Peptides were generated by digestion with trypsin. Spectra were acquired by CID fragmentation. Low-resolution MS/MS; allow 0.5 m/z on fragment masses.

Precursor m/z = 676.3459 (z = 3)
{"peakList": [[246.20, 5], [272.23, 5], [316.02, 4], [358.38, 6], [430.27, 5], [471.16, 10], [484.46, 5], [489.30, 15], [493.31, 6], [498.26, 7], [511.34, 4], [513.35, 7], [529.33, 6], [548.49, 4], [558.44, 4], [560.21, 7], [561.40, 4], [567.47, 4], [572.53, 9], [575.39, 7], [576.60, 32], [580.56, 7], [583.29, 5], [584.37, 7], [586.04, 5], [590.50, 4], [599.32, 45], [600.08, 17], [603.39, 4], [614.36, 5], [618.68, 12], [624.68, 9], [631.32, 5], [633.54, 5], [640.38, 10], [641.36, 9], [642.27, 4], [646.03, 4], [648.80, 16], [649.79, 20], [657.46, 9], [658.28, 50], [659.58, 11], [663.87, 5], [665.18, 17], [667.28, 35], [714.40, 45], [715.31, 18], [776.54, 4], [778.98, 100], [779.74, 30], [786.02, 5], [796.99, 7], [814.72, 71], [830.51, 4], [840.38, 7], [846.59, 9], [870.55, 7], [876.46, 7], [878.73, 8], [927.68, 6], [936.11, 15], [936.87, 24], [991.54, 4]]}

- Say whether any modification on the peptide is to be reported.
  None.

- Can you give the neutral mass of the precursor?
  It comes to 2026.016 Da, via (m/z − 1.00728) × 3.

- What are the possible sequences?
  1. GVDQAEMVPSSVANEKIPR (99%)

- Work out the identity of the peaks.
  - 778.98: y14++
- 814.72: y15++
- 599.32: y11++
- 714.40: y13++
- 648.80: y12++
- 936.11: y17++
- 471.16: b5
- 624.68: y17+++
- 657.46: y18+++
- 878.73: y16++ or b17++
- 513.35: y4
- 583.29: b6-NH3
- 830.51: b8

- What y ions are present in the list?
  y4, y11, y12, y13, y14, y15, y17 and y18.

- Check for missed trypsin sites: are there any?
  After K16; 1 in total.

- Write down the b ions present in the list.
  b5 and b8.

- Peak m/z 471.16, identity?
  Assignment for m/z 471.16: b5, i.e. the first 5 residues (GVDQA), charge 1+.